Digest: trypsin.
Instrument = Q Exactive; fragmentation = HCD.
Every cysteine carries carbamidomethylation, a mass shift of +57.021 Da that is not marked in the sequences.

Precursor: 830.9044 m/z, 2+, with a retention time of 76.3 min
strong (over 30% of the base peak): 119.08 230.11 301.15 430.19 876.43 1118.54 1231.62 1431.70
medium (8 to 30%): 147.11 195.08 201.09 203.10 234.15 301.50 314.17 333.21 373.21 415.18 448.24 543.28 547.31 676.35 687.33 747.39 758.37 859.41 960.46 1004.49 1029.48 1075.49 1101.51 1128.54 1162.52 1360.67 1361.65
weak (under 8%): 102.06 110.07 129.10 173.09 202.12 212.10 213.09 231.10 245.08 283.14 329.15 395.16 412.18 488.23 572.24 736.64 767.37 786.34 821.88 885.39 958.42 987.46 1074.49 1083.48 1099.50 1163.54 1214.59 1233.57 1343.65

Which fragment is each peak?
147.11 -> y1, 234.15 -> y2, 333.21 -> y3, 448.24 -> y4, 547.31 -> y5, 676.35 -> y6, 747.39 -> y7, 876.43 -> y8, 1004.49 -> y9, 1118.54 -> y10, 1231.62 -> y11, 1360.67 -> y12, 1431.70 -> y13, 230.11 -> b2, 301.15 -> b3, 430.19 -> b4, 543.28 -> b5, 129.10 -> y1-H2O, 859.41 -> y8-NH3, 987.46 -> y9-NH3, 1101.51 -> y10-NH3, 1214.59 -> y11-NH3, 1343.65 -> y12-NH3, 212.10 -> b2-H2O, 213.09 -> b2-NH3, 283.14 -> b3-H2O, 412.18 -> b4-H2O, 767.37 -> b7-H2O, 202.12 -> a2, 173.09 -> internal-AE-CO, 201.09 -> internal-AE, 314.17 -> internal-AEI, 329.15 -> internal-QAE, 415.18 -> internal-AEVD, 102.06 -> immonium E

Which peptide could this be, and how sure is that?
TQAEINQEAEVDVSK
Chance of being right: 99%
Alternatives: -